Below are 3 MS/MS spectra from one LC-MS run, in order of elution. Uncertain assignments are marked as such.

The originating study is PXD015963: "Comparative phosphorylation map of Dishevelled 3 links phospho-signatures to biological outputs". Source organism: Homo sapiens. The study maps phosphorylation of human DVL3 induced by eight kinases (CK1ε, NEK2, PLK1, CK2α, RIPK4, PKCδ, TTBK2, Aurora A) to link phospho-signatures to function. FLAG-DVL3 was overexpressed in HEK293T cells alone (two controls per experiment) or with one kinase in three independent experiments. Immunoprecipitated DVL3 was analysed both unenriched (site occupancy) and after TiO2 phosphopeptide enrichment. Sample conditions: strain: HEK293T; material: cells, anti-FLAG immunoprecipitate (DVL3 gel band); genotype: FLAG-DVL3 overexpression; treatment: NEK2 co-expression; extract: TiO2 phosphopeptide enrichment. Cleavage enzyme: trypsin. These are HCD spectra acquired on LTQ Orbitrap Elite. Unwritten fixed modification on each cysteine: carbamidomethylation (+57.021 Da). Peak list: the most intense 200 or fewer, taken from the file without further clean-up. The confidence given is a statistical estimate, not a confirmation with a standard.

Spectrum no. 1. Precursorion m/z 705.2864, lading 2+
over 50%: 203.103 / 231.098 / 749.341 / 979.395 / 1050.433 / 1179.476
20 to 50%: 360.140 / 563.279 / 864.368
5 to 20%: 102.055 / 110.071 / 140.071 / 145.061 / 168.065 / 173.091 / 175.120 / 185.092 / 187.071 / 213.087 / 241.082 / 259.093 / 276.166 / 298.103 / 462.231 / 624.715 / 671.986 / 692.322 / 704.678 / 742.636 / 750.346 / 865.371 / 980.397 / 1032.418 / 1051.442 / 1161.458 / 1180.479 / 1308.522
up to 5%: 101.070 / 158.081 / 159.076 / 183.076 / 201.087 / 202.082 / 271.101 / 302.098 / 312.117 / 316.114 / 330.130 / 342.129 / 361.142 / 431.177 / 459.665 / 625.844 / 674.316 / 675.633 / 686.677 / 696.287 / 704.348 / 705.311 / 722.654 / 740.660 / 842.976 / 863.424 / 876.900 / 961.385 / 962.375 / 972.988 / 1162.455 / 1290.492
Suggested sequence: TEEADDGETGETR, near certain
Calculated monoisotopic mass: 1408.5590 Da
Bond coverage: 11 of 12
From protein: Protein MCM10 homolog (MCM10, Q7L590)
Observed mass: 1408.558 Da
Specificity: one end was not made by the enzyme
Fragment matches:
imm E	102.055
int. TG	159.076
int. EA-CO	173.091
y1	175.120
int. EA-H2O	183.076
int. AD	187.071
int. EA	201.087
a2	203.103
b2-H2O	213.087
b2	231.098
int. EE-H2O	241.082
int. EE	259.093
y2	276.166
int. EAD-H2O	298.103
int. ADD	302.098
int. EEA-H2O	312.117
int. EAD	316.114
int. EEA	330.130
b3-H2O	342.129
b3	360.140
b3 isotope	361.142
b4	431.177
y4	462.231
y5	563.279
y6-H2O	674.316
y6	692.322
p-H2O 2+	696.287
y7	749.341
y7 isotope	750.346
y8	864.368
y8 isotope	865.371
y9-H2O	961.385
y9-NH3	962.375
y9	979.395
y9 isotope	980.397
y10-H2O	1032.418
y10	1050.433
y10 isotope	1051.442
y11-H2O	1161.458
y11-H2O isotope	1162.455
y11	1179.476
y11 isotope	1180.479
y12	1308.522

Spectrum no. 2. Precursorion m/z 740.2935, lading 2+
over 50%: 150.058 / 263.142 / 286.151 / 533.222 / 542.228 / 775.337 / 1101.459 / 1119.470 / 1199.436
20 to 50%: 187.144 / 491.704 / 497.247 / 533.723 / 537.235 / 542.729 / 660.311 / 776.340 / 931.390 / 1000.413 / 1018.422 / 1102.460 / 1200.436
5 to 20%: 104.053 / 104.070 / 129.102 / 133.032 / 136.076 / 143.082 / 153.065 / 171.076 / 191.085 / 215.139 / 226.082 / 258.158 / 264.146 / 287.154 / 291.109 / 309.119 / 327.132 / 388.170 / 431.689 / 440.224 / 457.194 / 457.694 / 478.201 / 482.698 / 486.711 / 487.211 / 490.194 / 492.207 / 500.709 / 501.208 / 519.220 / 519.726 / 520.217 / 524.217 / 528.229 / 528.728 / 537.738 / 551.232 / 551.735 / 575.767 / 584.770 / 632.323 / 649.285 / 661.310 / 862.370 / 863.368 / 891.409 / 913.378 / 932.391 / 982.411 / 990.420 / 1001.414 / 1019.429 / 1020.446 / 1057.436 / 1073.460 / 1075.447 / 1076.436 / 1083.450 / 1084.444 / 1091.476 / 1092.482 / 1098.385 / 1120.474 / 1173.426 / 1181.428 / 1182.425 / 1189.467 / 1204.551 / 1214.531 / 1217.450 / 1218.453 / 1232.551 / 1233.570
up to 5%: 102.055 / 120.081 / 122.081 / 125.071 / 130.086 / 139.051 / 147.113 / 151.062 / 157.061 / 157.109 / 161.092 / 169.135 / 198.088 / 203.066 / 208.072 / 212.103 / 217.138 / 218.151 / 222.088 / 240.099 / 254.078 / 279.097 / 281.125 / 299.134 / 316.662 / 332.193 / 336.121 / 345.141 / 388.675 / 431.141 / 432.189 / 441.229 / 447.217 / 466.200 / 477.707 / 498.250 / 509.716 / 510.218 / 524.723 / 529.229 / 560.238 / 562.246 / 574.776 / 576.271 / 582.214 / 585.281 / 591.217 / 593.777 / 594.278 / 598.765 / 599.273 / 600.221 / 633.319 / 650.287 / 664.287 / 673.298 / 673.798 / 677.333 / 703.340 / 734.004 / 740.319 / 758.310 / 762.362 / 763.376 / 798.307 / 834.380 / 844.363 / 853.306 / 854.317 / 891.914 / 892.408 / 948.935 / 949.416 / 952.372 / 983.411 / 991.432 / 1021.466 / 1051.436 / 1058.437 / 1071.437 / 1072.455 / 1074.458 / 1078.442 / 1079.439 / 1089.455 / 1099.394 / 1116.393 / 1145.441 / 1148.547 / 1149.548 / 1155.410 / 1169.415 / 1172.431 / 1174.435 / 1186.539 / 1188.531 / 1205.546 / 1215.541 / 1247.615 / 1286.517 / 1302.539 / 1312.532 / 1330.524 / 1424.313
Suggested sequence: REPGGYDSS[Phospho]STLM, likely / REPGGYDSSS[Phospho]TLM, long shot
The doubt is over which residue is modified.
From protein: Segment polarity protein dishevelled homolog DVL-3 (DVL3, Q92997)
Observed mass: 1478.572 Da
Fragment matches (best match):
imm E	102.055
imm M	104.053
imm Y	136.076
y1	150.058
y1 isotope	151.062
int. TL-CO	187.144
int. DS	203.066
int. PGG	212.103
int. TL	215.139
a2	258.158
y2	263.142
y2 isotope	264.146
int. YD	279.097
b2	286.151
b2 isotope	287.154
int. GYD	336.121
b7 2+	388.170
b7 2+ isotope	388.675
b8 2+	431.689
b8 2+ isotope	432.189
b4	440.224
b4 isotope	441.229
b9-H3PO4 2+	466.200
int. PGGYD	490.194
b5	497.247
b5 isotope	498.250
b10-H3PO4 2+	509.716
b10-H3PO4 2+ isotope	510.218
b11-H3PO4 2+	560.238
b6	660.311
b6 isotope	661.310
b7-NH3	758.310
b7	775.337
b7 isotope	776.340
a8	834.380
b8-H2O	844.363
b8	862.370
b8 isotope	863.368
b9-H3PO4	931.390
b9-H3PO4 isotope	932.391
b10-H3PO4	1018.422
b10-H3PO4 isotope	1019.429
b10-H2O	1098.385
b10-H2O isotope	1099.394
b10	1116.393
b11-H3PO4	1119.470
b11-H3PO4 isotope	1120.474
b11-H2O	1199.436
b11-H2O isotope	1200.436
b11	1217.450
b11 isotope	1218.453
b12-H3PO4	1232.551
a12	1302.539
b12-H2O	1312.532
b12	1330.524

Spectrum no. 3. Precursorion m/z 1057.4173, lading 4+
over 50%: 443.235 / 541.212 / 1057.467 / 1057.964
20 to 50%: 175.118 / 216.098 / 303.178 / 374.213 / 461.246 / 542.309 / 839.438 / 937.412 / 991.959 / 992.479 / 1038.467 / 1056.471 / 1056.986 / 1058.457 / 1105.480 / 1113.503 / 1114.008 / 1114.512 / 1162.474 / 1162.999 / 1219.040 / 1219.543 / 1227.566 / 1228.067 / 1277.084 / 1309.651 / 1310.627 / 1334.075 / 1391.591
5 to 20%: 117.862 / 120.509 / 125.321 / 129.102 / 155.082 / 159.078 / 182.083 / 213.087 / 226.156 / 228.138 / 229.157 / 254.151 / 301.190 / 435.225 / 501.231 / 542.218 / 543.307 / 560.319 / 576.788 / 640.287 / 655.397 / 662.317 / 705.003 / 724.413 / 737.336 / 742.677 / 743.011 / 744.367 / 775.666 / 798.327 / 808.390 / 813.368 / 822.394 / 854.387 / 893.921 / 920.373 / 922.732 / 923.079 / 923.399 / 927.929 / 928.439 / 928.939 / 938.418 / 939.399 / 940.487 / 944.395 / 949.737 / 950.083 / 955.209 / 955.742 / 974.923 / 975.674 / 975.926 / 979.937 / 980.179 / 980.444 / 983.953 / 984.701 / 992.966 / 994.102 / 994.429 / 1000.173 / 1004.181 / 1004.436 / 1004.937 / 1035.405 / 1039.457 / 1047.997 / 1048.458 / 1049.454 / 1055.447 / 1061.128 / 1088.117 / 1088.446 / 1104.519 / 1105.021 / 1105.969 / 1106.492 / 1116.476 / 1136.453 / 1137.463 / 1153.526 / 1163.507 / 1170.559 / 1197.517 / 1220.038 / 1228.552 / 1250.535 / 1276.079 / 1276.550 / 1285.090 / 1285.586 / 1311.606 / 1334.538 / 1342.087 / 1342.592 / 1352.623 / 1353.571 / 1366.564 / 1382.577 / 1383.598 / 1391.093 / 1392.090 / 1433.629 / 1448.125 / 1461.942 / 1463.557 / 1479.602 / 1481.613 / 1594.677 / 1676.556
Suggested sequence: TGGIGDSRPPSFHPHAGGGS[Phospho]QENLDNDT[Phospho]ETDS[Phospho]LVS[Phospho]AQR, likely / TGGIGDSRPPS[Phospho]FHPHAGGGSQENLDNDT[Phospho]ETDS[Phospho]LVS[Phospho]AQR, long shot
The doubt is over which residue is modified.
Observed mass: 4225.640 Da
Fragment matches (best match):
b2	159.078
y1	175.118
b3	216.098
y2	303.178
y3	374.213
y4-H3PO4	443.235
b6	501.231
y4	541.212
y4 isotope	542.218
y5-H3PO4	542.309
y5-H3PO4 isotope	543.307
y5	640.287
y6-H3PO4	655.397
b8	744.367
y7-H3PO4	822.394
y7	920.373
b20-H3PO4 2+	927.929
b20-H3PO4 2+ isotope	928.439
b20-H3PO4 2+ 2nd isotope	928.939
y8-H3PO4	937.412
y8-H3PO4 isotope	938.418
b21-H3PO4 2+	991.959
y8	1035.405
y9-H3PO4	1038.467
b22 2+	1105.480
b23-H3PO4 2+	1113.503
b23-H3PO4 2+ isotope	1114.008
b23-H3PO4 2+ 2nd isotope	1114.512
y9	1136.453
y9 isotope	1137.463
b23 2+	1162.474
b24 2+	1219.040
b24 2+ isotope	1219.543
b24 2+ 2nd isotope	1220.038
b25-H3PO4 2+	1227.566
b25-H3PO4 2+ isotope	1228.067
b25 2+	1276.550
b13	1309.651
b27-H3PO4 2+	1342.087
b27-H3PO4 2+ isotope	1342.592
b27-NH3 2+	1382.577
b27 2+	1391.093
b27 2+ isotope	1391.591
b27 2+ 2nd isotope	1392.090
y12-H3PO4	1463.557
b28 2+	1481.613